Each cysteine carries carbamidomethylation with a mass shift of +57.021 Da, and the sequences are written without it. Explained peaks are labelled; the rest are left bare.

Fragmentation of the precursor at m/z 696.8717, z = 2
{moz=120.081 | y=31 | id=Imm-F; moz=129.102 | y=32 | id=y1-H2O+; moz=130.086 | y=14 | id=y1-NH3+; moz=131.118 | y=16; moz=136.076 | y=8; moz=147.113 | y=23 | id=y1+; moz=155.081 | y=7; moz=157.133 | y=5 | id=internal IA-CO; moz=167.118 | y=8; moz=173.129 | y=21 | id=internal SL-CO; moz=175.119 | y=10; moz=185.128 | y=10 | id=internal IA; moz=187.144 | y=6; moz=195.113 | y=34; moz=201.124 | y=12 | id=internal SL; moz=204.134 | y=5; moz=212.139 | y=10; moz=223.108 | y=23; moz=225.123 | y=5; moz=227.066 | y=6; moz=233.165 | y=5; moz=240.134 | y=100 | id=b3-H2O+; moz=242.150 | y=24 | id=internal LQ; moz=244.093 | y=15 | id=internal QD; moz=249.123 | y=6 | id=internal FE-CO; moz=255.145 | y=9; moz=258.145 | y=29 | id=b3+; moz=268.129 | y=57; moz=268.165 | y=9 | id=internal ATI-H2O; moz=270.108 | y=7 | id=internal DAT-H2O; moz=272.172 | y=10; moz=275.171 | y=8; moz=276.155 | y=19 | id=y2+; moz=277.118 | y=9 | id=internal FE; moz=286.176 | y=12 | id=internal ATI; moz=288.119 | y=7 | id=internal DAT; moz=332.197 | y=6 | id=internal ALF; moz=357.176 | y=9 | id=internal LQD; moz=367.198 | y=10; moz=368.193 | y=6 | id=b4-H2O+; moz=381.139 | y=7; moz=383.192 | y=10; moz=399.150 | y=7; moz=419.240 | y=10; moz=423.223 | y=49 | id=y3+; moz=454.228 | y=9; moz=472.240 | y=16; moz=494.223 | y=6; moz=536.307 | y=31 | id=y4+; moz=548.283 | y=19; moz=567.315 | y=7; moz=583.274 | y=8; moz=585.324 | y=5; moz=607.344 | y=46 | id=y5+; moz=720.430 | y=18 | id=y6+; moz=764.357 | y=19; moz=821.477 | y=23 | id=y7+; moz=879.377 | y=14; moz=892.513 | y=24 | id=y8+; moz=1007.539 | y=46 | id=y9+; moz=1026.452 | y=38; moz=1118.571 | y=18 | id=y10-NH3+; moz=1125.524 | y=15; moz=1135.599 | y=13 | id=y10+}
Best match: GSLQDATIALFEK
Confidence: very strong, 99%
Modifications: none; Calculated mass: 1391.7296 Da; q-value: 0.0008; Observed mass: 1391.729 Da; Order not fixed by the main ion series: G1-L3

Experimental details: The digesting enzyme was trypsin. The peptide ions were fragmented by HCD; the mass spectrometer was Q Exactive.